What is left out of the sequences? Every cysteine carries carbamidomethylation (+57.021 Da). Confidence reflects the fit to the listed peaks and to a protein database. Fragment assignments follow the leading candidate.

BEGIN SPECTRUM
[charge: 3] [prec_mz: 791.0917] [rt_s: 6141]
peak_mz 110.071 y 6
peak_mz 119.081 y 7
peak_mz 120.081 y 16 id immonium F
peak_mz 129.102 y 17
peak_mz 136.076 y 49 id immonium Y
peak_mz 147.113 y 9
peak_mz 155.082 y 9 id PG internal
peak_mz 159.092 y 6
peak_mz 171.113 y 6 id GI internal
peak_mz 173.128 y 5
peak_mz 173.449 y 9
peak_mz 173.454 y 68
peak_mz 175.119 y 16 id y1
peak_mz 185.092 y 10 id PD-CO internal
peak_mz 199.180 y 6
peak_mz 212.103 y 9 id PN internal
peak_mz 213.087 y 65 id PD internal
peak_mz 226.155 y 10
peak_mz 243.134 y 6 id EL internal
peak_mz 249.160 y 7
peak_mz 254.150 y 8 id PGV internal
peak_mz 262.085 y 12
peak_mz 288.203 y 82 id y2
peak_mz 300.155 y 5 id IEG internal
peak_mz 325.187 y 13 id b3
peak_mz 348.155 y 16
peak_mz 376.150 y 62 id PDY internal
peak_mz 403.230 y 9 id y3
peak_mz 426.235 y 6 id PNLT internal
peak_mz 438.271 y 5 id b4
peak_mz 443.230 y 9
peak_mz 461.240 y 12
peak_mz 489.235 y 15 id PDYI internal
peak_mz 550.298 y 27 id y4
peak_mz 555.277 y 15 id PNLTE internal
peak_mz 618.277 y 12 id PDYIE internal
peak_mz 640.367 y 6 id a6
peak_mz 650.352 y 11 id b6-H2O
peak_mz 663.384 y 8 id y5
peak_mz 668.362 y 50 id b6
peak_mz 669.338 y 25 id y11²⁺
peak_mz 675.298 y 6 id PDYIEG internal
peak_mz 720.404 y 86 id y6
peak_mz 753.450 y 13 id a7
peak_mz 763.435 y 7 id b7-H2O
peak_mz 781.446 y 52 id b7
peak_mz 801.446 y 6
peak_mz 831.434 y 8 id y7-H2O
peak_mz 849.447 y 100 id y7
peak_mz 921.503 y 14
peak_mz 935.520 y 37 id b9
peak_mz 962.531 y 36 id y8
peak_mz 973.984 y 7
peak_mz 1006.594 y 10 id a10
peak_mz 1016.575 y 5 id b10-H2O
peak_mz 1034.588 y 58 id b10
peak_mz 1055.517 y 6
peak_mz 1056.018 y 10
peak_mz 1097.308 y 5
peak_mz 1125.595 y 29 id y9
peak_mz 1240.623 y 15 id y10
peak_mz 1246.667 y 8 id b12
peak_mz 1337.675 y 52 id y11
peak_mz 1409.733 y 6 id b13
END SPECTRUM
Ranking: {"IPNLTELPGVPDYIEGIFDLR": 0.99}
Error: +2.6 ppm
Intensity explained: 81%
Bonds covered: 16 of 20
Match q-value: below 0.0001
Species: Sulfurospirillum multivorans
Residues whose order the peaks leave open: I1-N3, T5-E6, P8-G9

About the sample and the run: Organisms in this study: Sulfurospirillum multivorans and Sulfurospirillum cavolei NBRC 109482. Recorded for this sample: material: cells; extract: crude extract, short SDS gel cleanup. The sample was digested using trypsin. Precursors were fragmented using HCD; instrument: Orbitrap Fusion.